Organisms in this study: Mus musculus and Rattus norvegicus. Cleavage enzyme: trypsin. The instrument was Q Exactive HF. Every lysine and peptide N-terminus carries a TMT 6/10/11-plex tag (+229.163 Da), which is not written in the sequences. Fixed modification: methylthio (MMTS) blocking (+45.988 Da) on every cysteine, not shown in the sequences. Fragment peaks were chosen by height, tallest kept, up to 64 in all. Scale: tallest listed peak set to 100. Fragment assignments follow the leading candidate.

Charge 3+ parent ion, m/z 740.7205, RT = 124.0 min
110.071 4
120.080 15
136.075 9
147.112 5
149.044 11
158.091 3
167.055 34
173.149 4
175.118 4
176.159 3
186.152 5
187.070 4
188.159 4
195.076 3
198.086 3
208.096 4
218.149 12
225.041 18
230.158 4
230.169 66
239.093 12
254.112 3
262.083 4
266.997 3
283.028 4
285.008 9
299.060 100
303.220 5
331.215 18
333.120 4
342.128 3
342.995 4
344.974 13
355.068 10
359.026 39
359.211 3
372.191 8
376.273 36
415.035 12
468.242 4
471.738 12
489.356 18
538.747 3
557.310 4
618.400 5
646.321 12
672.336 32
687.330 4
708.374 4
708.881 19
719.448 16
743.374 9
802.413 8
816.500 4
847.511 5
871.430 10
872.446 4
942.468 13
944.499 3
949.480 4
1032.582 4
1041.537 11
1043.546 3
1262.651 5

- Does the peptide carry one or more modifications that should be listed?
  Yes. Reportable: oxidation on M9.

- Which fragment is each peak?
  m/z 376.273: y1 +K
m/z 489.356: y2 +I
m/z 618.400: y3 +E
m/z 719.448: y4 +T
m/z 847.511: y5 +Q
m/z 1032.582: y7 +NA
m/z 331.215: b1 +T
m/z 557.310: b3 +PE
m/z 672.336: b4 +D
m/z 743.374: b5 +A
m/z 871.430: b6 +Q
m/z 942.468: b7 +A
m/z 1041.537: b8 +V
m/z 303.220: a1
m/z 333.120: int(M(+15.99)NA)
m/z 342.128: int(PED)
m/z 230.169: whole tag

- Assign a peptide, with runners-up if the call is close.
  TPEDAQAVM(+15.99)NAQTEIK [0.99]

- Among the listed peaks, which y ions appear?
  y1, y2, y3, y4, y5 and y7.

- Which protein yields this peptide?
  La-related protein 7 (Larp7, Q5XI01, Rattus norvegicus), residues 488 to 503; the same sequence is also encoded elsewhere (other genes: 1).